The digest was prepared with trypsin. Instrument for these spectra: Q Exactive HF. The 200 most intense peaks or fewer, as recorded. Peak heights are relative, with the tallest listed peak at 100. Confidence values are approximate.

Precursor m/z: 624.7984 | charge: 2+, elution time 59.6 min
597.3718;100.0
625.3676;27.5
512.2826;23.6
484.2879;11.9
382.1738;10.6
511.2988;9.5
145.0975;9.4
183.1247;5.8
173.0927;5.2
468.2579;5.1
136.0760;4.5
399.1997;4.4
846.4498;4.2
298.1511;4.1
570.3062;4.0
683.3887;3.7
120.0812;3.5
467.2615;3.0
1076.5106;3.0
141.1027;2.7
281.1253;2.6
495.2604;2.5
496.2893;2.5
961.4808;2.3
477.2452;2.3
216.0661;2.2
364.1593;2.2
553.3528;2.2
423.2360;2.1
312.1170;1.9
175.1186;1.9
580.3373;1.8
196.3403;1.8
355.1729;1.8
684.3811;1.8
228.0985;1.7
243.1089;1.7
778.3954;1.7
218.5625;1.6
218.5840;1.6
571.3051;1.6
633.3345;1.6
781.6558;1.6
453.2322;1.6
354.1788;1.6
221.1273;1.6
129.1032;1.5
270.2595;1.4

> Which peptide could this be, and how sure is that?
  TADDYIFTFR (confident)

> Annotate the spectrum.
120.08: imm. F
136.08: imm. Y
145.10: a2
173.09: b2
175.12: y1
423.24: y3
570.31: y4
571.31: y4 M+1
683.39: y5
846.45: y6
961.48: y7
1076.51: y8

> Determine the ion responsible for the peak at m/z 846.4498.
Assignment for m/z 846.4498: y6, i.e. the last 6 residues (YIFTFR), charge 1+.

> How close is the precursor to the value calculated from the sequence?
Taking 624.7984 as the calculated m/z, the error equals 0.0 ppm.

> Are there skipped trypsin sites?
No missed sites.